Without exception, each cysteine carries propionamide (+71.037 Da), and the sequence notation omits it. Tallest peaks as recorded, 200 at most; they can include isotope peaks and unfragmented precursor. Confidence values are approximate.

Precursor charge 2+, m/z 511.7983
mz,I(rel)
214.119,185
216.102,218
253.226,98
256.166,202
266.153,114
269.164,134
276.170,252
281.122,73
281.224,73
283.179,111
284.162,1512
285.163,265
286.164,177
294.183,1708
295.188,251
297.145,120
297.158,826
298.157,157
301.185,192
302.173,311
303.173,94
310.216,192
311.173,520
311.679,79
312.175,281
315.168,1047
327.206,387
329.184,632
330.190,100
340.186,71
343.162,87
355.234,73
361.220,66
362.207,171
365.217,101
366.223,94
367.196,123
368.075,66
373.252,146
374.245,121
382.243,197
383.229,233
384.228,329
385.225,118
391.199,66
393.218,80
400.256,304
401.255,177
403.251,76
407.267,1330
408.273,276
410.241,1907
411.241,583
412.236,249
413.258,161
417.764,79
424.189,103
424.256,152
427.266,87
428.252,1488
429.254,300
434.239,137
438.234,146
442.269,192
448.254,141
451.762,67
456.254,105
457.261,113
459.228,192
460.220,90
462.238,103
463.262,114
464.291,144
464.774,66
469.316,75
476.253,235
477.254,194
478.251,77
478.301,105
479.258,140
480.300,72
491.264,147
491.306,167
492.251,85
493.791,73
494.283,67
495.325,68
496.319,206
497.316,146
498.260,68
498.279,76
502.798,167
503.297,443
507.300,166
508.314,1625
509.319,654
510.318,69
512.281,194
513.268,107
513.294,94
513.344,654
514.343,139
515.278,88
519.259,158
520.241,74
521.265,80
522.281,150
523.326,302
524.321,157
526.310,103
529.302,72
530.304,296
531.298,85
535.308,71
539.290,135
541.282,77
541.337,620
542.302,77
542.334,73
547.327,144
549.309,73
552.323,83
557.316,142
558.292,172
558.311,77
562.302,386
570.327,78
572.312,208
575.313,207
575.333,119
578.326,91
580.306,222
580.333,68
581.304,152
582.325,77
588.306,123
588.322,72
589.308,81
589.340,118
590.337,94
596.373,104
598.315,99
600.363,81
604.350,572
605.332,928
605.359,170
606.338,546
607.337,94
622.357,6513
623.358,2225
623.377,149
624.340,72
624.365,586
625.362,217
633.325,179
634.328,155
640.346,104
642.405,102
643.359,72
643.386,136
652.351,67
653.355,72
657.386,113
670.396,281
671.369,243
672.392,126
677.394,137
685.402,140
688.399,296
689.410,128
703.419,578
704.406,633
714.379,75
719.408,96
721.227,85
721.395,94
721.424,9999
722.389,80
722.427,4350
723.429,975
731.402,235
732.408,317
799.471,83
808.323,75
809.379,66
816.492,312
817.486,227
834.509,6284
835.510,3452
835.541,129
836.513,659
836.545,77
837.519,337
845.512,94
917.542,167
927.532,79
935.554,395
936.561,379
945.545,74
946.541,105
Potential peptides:
  STLVNTLFK (near certain)
PTMs: none
Calculated monoisotopic mass: 1021.5808 Da
Error: +1.2 ppm
Matched intensity: 70%
Cleavages seen: 7 of 8
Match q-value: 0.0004
Neutral mass: 1021.582 Da
Peaks accounted for:
m/z 214.119: internal VN
m/z 276.170: y2-H2O
m/z 284.162: b3-H2O
m/z 285.163: b3-H2O iso1
m/z 294.183: y2
m/z 295.188: y2 iso1
m/z 297.158: internal VNT-H2O
m/z 302.173: b3
m/z 303.173: b3 iso1
m/z 311.173: internal NTL-H2O
m/z 311.679: y5 2+
m/z 315.168: internal VNT
m/z 327.206: internal LVN
m/z 329.184: internal NTL
m/z 330.190: internal NTL iso1
m/z 361.220: y6 2+
m/z 362.207: internal TLF
m/z 383.229: b4-H2O
m/z 407.267: y3
m/z 408.273: y3 iso1
m/z 417.764: y7 2+
m/z 428.252: internal TLVN
m/z 429.254: internal TLVN iso1
m/z 476.253: internal NTLF
m/z 498.260: b5-NH3
m/z 502.798: p-H2O 2+
m/z 508.314: y4
m/z 509.319: y4 iso1
m/z 510.318: y4 iso2
m/z 515.278: b5
m/z 598.315: b6-H2O
m/z 604.350: y5-H2O
m/z 605.332: y5-NH3
m/z 606.338: y5-NH3 iso1
m/z 607.337: y5-NH3 iso2
m/z 622.357: y5
m/z 623.358: y5 iso1
m/z 624.365: y5 iso2
m/z 703.419: y6-H2O
m/z 704.406: y6-NH3
m/z 721.424: y6
m/z 722.427: y6 iso1
m/z 723.429: y6 iso2
m/z 816.492: y7-H2O
m/z 834.509: y7
m/z 835.510: y7 iso1
m/z 836.513: y7 iso2
m/z 837.519: y7 iso3
m/z 917.542: y8-H2O
m/z 935.554: y8
m/z 936.561: y8 iso1

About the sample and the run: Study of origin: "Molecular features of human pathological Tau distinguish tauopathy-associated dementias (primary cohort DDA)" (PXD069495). Organism(s): Homo sapiens. The sample: material: cerebral cortex; clinical group: Alzheimer disease; extract: sarkosyl-insoluble fraction. Proteolysis was carried out with trypsin. The peptides were measured on timsTOF Pro.